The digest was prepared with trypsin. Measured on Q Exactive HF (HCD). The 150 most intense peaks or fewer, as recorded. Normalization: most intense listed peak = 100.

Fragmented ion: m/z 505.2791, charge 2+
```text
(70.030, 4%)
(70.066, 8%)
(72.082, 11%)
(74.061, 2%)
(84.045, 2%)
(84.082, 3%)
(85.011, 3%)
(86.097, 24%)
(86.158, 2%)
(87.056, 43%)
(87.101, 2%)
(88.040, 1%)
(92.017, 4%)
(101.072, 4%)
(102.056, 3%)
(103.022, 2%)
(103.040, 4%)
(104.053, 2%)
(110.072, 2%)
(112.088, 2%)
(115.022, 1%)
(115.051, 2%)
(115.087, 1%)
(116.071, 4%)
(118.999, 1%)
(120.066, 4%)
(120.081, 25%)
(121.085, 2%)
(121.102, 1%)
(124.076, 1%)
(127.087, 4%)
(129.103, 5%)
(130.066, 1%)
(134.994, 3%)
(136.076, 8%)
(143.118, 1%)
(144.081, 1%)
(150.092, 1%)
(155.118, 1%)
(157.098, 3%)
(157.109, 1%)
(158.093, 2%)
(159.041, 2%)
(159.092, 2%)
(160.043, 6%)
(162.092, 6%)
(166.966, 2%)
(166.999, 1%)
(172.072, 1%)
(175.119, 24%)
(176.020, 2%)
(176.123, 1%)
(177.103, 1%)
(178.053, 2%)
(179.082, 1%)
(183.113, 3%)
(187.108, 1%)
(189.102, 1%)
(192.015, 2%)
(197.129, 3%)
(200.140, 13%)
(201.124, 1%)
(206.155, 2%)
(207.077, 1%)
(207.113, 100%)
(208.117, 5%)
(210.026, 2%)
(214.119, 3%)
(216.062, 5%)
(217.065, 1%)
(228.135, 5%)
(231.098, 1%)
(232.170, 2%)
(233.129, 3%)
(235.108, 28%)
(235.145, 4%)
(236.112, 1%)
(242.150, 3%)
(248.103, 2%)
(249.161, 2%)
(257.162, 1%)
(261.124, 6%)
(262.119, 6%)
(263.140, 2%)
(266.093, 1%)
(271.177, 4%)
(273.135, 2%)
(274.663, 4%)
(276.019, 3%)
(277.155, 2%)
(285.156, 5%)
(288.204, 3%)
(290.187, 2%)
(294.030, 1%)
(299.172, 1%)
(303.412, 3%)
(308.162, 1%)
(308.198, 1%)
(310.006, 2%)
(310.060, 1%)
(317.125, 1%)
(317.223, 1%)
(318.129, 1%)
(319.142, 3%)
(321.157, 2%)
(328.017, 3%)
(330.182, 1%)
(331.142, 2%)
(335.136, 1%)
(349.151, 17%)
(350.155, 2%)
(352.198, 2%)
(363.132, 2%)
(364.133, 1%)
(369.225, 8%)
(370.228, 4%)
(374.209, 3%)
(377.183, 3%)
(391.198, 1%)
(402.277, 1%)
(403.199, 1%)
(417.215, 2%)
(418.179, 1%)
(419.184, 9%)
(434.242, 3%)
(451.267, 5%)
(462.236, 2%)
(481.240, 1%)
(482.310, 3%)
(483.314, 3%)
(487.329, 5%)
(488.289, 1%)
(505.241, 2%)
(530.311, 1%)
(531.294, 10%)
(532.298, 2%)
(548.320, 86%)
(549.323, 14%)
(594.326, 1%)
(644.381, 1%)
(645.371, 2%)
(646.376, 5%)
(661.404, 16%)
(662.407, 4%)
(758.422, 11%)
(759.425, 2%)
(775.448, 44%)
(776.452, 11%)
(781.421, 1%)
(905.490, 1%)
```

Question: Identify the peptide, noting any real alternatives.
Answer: {"SFNLPYLR": "99%"}

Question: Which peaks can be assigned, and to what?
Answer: [(70.066, "immonium P"), (86.097, "immonium L/I"), (87.056, "immonium N"), (87.101, "immonium L/I M+1"), (112.088, "immonium R-NH3"), (120.081, "immonium F"), (121.085, "immonium F M+1"), (136.076, "immonium Y"), (157.109, "y1-H2O"), (158.093, "y1-NH3"), (175.119, "y1"), (176.123, "y1 M+1"), (200.140, "internal NL-CO"), (207.113, "a2"), (208.117, "a2 M+1"), (228.135, "internal NL"), (233.129, "internal PY-CO"), (235.108, "b2"), (236.112, "b2 M+1"), (249.161, "internal YL-CO"), (261.124, "internal PY"), (262.119, "internal FN"), (271.177, "y2-NH3"), (274.663, "y4++"), (277.155, "internal YL"), (288.204, "y2"), (321.157, "a3"), (331.142, "b3-H2O"), (349.151, "b3"), (350.155, "b3 M+1"), (374.209, "internal LPY"), (434.242, "y3-NH3"), (451.267, "y3"), (462.236, "b4"), (530.311, "y4-H2O"), (531.294, "y4-NH3"), (532.298, "y4-NH3 M+1"), (548.320, "y4"), (549.323, "y4 M+1"), (644.381, "y5-NH3"), (661.404, "y5"), (662.407, "y5 M+1"), (758.422, "y6-NH3"), (759.425, "y6-NH3 M+1"), (775.448, "y6"), (776.452, "y6 M+1"), (905.490, "y7-NH3")]

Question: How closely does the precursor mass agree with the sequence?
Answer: Since the calculated m/z is 505.2769, the error works out to +4.3 ppm.

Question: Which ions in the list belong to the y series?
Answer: y1, y2, y3, y4, y5 and y6.

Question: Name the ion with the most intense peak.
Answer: The peak at m/z 207.113 is a2: the first 2 residues (SF), charge 1+, minus CO.

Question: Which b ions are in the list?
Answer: b2, b3 and b4.